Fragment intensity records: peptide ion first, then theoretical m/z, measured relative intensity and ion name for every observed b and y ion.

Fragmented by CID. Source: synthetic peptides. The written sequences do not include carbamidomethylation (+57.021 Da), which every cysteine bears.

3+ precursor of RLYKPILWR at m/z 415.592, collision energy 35
175.119   10 "y(1)", 181.103   1 "y(2)^2+", 217.132   1 "b(3)^2+", 237.645   1 "y(3)^2+", 270.192   5 "b(2)",
281.179   2 "b(4)^2+", 294.187   1 "y(4)^2+", 329.705   36 "b(5)^2+", 342.713   99 "y(5)^2+", 361.198   24 "y(2)",
386.247   40 "b(6)^2+", 406.761   16 "y(6)^2+", 433.256   31 "b(3)", 442.789   3 "b(7)^2+", 474.282   100 "y(3)",
488.292   1 "y(7)^2+", 535.829   3 "b(8)^2+", 561.351   98 "b(4)", 587.366   30 "y(4)", 658.404   1 "b(5)",
684.419   32 "y(5)", 771.488   1 "b(6)", 812.514   1 "y(6)", 884.572   1 "b(7)", 975.577   1 "y(7)",
1070.651   1 "b(8)"

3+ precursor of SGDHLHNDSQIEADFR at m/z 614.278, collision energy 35
175.119   1 "y(1)", 199.077   1 "b(4)^2+", 219.111   1 "y(3)^2+", 260.088   1 "b(3)", 319.151   1 "y(5)^2+",
322.187   69 "y(2)", 324.148   3 "b(6)^2+", 375.693   2 "y(6)^2+", 381.170   5 "b(7)^2+", 397.147   2 "b(4)",
437.214   5 "y(3)", 438.683   17 "b(8)^2+", 439.722   11 "y(7)^2+", 482.199   19 "b(9)^2+", 483.238   3 "y(8)^2+",
508.251   19 "y(4)", 510.231   4 "b(5)", 546.229   79 "b(10)^2+", 602.771   35 "b(11)^2+", 637.294   53 "y(5)",
647.290   6 "b(6)", 666.302   3 "y(11)^2+", 667.292   36 "b(12)^2+", 702.811   11 "b(13)^2+", 722.844   3 "y(12)^2+",
750.378   38 "y(6)", 760.324   100 "b(14)^2+", 761.333   23 "b(7)", 791.374   2 "y(13)^2+", 833.858   1 "b(15)^2+",
848.887   1 "y(14)^2+", 876.359   5 "b(8)", 877.398   2 "y(15)^2+", 878.437   7 "y(7)", 963.391   5 "b(9)",
965.469   6 "y(8)", 1080.496   1 "y(9)", 1091.450   6 "b(10)", 1194.539   1 "y(10)", 1204.534   1 "b(11)"

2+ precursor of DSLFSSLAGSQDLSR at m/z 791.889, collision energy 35
262.151   7 "y(2)", 316.150   3 "b(3)", 375.235   3 "y(3)", 381.691   1 "y(7)^2+", 417.209   1 "y(8)^2+",
463.219   6 "b(4)", 473.751   1 "y(9)^2+", 490.262   14 "y(4)", 517.267   1 "y(10)^2+", 550.251   4 "b(5)",
560.783   1 "y(11)^2+", 618.321   15 "y(5)", 634.318   8 "y(12)^2+", 637.283   3 "b(6)", 690.859   3 "y(13)^2+",
705.353   21 "y(6)", 734.376   1 "y(14)^2+", 750.367   17 "b(7)", 762.374   100 "y(7)", 821.404   33 "b(8)",
833.411   62 "y(8)", 878.425   10 "b(9)", 946.495   13 "y(9)", 965.457   6 "b(10)", 1033.527   13 "y(10)",
1093.516   5 "b(11)", 1120.559   21 "y(11)", 1208.543   4 "b(12)", 1267.628   5 "y(12)", 1321.627   12 "b(13)",
1380.712   1 "y(13)", 1408.659   5 "b(14)"

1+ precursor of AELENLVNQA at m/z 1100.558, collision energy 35
314.171   1 "b(3)", 332.156   2 "y(3)", 431.225   1 "y(4)", 443.214   1 "b(4)", 544.309   3 "y(5)",
557.257   1 "b(5)", 658.352   7 "y(6)", 670.341   24 "b(6)", 769.409   46 "b(7)", 787.394   2 "y(7)",
883.452   20 "b(8)", 900.479   8 "y(8)", 1011.511   100 "b(9)", 1029.521   3 "y(9)"

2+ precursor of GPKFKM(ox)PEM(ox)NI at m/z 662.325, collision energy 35
246.145   4 "y(2)", 283.176   19 "b(3)", 353.191   1 "b(6)^2+", 393.180   14 "y(3)", 430.245   40 "b(4)",
466.239   4 "b(8)^2+", 521.241   4 "y(8)^2+", 522.223   3 "y(4)", 539.757   23 "b(9)^2+", 558.340   33 "b(5)",
585.288   61 "y(9)^2+", 596.778   68 "b(10)^2+", 619.276   100 "y(5)", 633.815   5 "y(10)^2+", 705.375   46 "b(6)",
766.311   30 "y(6)", 802.428   2 "b(7)", 894.406   28 "y(7)", 931.471   21 "b(8)", 1041.474   36 "y(8)",
1078.506   8 "b(9)", 1169.569   6 "y(9)", 1266.622   1 "y(10)"

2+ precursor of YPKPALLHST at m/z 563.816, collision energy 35
207.098   4 "y(2)", 261.123   11 "b(2)", 279.158   1 "b(5)^2+", 285.666   1 "y(5)^2+", 321.184   1 "y(6)^2+",
344.156   12 "y(3)", 369.711   2 "y(7)^2+", 389.218   19 "b(3)", 392.242   1 "b(7)^2+", 433.758   67 "y(8)^2+",
457.241   7 "y(4)", 460.771   80 "b(8)^2+", 482.285   23 "y(9)^2+", 486.271   6 "b(4)", 504.287   100 "b(9)^2+",
557.308   2 "b(5)", 570.325   1 "y(5)", 641.362   2 "y(6)", 670.392   8 "b(6)", 738.414   47 "y(7)",
783.476   24 "b(7)", 866.509   10 "y(8)", 920.535   7 "b(8)", 963.562   2 "y(9)", 1007.567   5 "b(9)"

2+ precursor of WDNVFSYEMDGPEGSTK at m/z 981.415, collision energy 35
302.114   7 "b(2)", 335.193   2 "y(3)", 392.214   10 "y(4)", 395.682   1 "y(8)^2+", 416.156   14 "b(3)",
515.225   27 "b(4)", 521.257   2 "y(5)", 525.724   1 "y(10)^2+", 607.256   1 "y(11)^2+", 618.309   19 "y(6)",
650.772   2 "y(12)^2+", 662.293   28 "b(5)", 675.331   91 "y(7)", 724.306   3 "y(13)^2+", 749.325   10 "b(6)",
773.840   5 "y(14)^2+", 790.358   48 "y(8)", 830.862   6 "y(15)^2+", 888.375   10 "y(16)^2+", 912.389   15 "b(7)",
921.398   61 "y(9)", 1041.431   11 "b(8)", 1050.441   67 "y(10)", 1172.472   12 "b(9)", 1213.504   51 "y(11)",
1287.499   44 "b(10)", 1300.536   100 "y(12)", 1344.520   8 "b(11)", 1447.605   100 "y(13)", 1546.673   9 "y(14)",
1570.615   5 "b(13)", 1627.637   3 "b(14)", 1660.716   5 "y(15)", 1714.669   2 "b(15)", 1775.743   1 "y(16)",
1815.717   2 "b(16)"

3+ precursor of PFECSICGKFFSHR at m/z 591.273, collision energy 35
175.119   1 "y(1)", 200.109   1 "y(3)^2+", 245.128   9 "b(2)", 273.643   1 "y(4)^2+", 312.178   2 "y(2)",
347.177   3 "y(5)^2+", 374.171   6 "b(3)", 399.210   7 "y(3)", 411.224   1 "y(6)^2+", 439.735   3 "y(7)^2+",
519.751   9 "y(8)^2+", 534.202   5 "b(4)", 540.236   1 "b(9)^2+", 546.278   12 "y(4)", 613.770   2 "b(10)^2+",
619.809   10 "y(10)^2+", 621.234   4 "b(5)", 687.305   2 "b(11)^2+", 693.347   17 "y(5)", 699.824   29 "y(11)^2+",
730.820   1 "b(12)^2+", 734.318   3 "b(6)", 764.345   100 "y(12)^2+", 799.350   5 "b(13)^2+", 821.442   2 "y(6)",
837.879   60 "y(13)^2+", 878.463   4 "y(7)", 894.348   2 "b(7)", 951.370   1 "b(8)", 1038.494   2 "y(8)",
1079.465   2 "b(9)", 1151.578   1 "y(9)", 1238.610   1 "y(10)", 1398.641   1 "y(11)"

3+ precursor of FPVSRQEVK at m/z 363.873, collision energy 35
147.113   2 "y(1)", 188.116   1 "y(3)^2+", 245.128   7 "b(2)", 246.181   18 "y(2)", 294.169   1 "b(5)^2+",
330.195   1 "y(5)^2+", 344.197   1 "b(3)", 358.198   1 "b(6)^2+", 373.711   5 "y(6)^2+", 375.224   1 "y(3)",
423.246   59 "y(7)^2+", 431.229   1 "b(4)", 471.772   100 "y(8)^2+", 472.253   66 "b(8)^2+", 503.282   1 "y(4)",
587.330   1 "b(5)", 659.383   1 "y(5)", 715.389   1 "b(6)", 746.416   1 "y(6)", 844.431   1 "b(7)",
845.484   1 "y(7)"